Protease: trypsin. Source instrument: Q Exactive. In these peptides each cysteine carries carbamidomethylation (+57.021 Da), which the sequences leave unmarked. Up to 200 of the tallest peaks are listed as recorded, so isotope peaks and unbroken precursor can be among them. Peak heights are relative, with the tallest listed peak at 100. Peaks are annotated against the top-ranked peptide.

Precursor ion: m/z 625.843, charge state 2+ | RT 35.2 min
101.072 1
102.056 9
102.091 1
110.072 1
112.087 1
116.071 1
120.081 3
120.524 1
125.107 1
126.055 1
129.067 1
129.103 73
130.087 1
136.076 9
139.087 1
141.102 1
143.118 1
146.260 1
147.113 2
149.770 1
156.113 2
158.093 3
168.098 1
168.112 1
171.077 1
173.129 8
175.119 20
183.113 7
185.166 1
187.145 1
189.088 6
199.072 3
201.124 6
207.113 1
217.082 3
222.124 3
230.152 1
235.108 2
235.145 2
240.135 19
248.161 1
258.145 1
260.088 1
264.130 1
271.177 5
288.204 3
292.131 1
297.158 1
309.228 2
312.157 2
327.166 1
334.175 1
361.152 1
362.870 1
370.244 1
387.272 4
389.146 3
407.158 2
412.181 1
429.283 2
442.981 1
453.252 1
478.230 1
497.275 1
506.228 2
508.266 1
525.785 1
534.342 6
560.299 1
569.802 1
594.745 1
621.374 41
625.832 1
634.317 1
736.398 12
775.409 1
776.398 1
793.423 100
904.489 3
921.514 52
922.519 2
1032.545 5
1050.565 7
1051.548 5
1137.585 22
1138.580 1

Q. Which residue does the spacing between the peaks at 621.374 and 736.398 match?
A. They sit 115.024 apart, and that matches aspartate (D) (residue mass 115.027).

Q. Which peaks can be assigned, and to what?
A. y1 +R 175.119 | y2 +L 288.204 | y3 +V 387.272 | y4 +F 534.342 | y5 +S 621.374 | y6 +D 736.398 | y7 +G 793.423 | y8 +K 921.514 | y9 +E 1050.565 | y9(2+) 525.785 | y10 +S 1137.585 | b2 +LS 201.124 | b5(2+) +EKG 258.145 | y1-NH3 158.093 | y2-NH3 271.177 | y3-NH3 370.244 | y7-H2O 775.409 | y7-NH3 776.398 | y8-NH3 904.489 | y9-H2O 1032.545 | y10-H2O(2+) 560.299 | b2-H2O 183.113 | b3-H2O 312.157 | b5-H2O 497.275 | a2 173.129 | int(SE-CO) 189.088 | int(SE-H2O) 199.072 | int(SF-CO) 207.113 | int(SE) 217.082 | int(SF) 235.108 | int(GDS) 260.088 | int(SFV) 334.175 | int(GDSF) 407.158 | immonium E 102.056 | immonium R-NH3 112.087 | immonium F 120.081 | y8 13C 922.519 | y10 13C 1138.580

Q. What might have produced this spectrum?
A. LSEKGDSFVLR, probability 0.99